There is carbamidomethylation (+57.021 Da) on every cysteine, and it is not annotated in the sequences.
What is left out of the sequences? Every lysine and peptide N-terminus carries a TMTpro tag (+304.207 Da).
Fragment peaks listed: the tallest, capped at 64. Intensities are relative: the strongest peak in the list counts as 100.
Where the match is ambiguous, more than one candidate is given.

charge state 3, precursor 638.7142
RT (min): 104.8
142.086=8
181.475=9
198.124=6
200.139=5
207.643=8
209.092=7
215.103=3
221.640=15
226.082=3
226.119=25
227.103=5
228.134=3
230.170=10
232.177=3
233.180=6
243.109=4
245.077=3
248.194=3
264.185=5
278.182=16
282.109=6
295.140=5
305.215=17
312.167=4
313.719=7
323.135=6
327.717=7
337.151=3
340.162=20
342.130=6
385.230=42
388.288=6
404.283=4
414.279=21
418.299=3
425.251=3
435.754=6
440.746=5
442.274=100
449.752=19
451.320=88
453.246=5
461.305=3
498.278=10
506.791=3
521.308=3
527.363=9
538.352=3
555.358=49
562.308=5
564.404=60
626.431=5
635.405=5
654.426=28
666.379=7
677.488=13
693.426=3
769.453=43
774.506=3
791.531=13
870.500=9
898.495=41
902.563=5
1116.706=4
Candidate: HLVDEPQNLIK (confidence 99%)
Modifications: only the fixed ones
Formula: C74[13C]14H146N18[15N]4O24
Calculated mass: 1913.1231 Da
Precursor error: -1.2 ppm
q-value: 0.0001
Source protein: Albumin (ALB, P02769)
Residues: 402-412
Organism: Bos taurus
Order not shown by the fragments: none
Assignments:
m/z 198.124: internal PQ-CO
m/z 200.139: internal NL-CO
m/z 209.092: internal EP-H2O
m/z 215.103: internal VD
m/z 221.640: b1++
m/z 226.119: internal PQ
m/z 227.103: internal EP
m/z 228.134: internal NL
m/z 243.109: internal QN
m/z 245.077: internal DE
m/z 278.182: b2++
m/z 305.215: tag ion
m/z 327.717: b3++
m/z 340.162: internal PQN
m/z 342.130: internal DEP
m/z 385.230: b4++
m/z 414.279: a1
m/z 440.746: b5-H2O++
m/z 442.274: b1
m/z 449.752: b5++
m/z 451.320: y1
m/z 453.246: internal PQNL
m/z 498.278: b6++
m/z 527.363: a2
m/z 555.358: b2
m/z 562.308: b7++
m/z 564.404: y2
m/z 626.431: a3
m/z 654.426: b3
m/z 677.488: y3
m/z 769.453: b4
m/z 774.506: y4-NH3
m/z 791.531: y4
m/z 870.500: a5
m/z 898.495: b5
m/z 902.563: y5-NH3

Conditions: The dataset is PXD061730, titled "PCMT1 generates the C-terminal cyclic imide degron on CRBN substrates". The study covers Homo sapiens and Mus musculus. Recorded for this sample: run type: fraction series; material: hippocampus; tmt channels: wild type and Crbn knockout mice (4 each); fraction: 7. Proteolysis was carried out with trypsin. For these measurements the instrument was Orbitrap Eclipse and fragmentation was done by HCD.